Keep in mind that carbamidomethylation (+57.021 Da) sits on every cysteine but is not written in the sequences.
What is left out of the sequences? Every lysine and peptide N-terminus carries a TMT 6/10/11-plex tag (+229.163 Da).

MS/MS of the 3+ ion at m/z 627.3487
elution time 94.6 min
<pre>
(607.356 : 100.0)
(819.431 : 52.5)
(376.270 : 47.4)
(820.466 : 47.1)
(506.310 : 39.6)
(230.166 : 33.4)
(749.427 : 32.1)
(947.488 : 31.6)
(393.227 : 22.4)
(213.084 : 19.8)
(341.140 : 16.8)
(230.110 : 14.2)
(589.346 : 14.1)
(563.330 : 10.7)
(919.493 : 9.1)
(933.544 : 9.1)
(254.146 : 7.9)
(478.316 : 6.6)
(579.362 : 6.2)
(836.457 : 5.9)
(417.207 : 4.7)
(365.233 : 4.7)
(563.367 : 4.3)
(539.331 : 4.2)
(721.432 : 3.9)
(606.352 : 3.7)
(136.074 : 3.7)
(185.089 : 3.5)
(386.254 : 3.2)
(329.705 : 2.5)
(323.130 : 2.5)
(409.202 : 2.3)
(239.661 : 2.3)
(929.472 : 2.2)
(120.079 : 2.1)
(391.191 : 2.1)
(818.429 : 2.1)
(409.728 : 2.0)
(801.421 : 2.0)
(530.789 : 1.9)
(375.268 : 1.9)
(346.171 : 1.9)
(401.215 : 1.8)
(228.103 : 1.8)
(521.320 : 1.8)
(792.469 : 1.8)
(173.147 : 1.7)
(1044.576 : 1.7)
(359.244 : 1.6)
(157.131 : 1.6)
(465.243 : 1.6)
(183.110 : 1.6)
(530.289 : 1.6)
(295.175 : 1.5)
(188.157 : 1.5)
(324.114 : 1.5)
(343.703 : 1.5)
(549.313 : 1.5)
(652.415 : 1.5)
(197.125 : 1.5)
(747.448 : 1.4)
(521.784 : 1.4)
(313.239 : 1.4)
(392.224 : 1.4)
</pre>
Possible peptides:
1. YITPDQLAD(-18.01)LYK [probable, 90%]
Modified residues: dehydration on D9
Theoretical neutral mass: 1879.0497 Da
Precursor error: -13.5 ppm
Share of listed intensity explained: 82%
Bonds covered: 10 of 11
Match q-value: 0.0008
Species: Mus musculus
Observed mass: 1879.024 Da
Assigned peaks:
mz,ion
136.074,immonium Y
185.089,internal PD-CO
213.084,internal PD
230.166,tag ion
341.140,internal PDQ
359.244,y1-NH3
365.233,a1
376.270,y1
393.227,b1
478.316,a2
506.310,b2
521.320,y2-H2O
539.331,y2
579.362,a3
589.346,b3-H2O
607.356,b3
652.415,y3
749.427,y4
801.421,b5-H2O
819.431,b5
820.466,y5
919.493,a6
929.472,b6-H2O
933.544,y6
947.488,b6
1044.576,y7-NH3

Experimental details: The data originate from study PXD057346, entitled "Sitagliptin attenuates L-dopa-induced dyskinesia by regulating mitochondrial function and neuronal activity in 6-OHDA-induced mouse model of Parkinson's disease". Biological source: Mus musculus. Experimental condition: run type: fraction series; material: striatum; mixed conditions: vehicle + L-dopa and sitagliptin + L-dopa; fraction: fraction 09. Protein digestion was performed with trypsin. MS/MS on Orbitrap Exploris 240, fragmentation by HCD.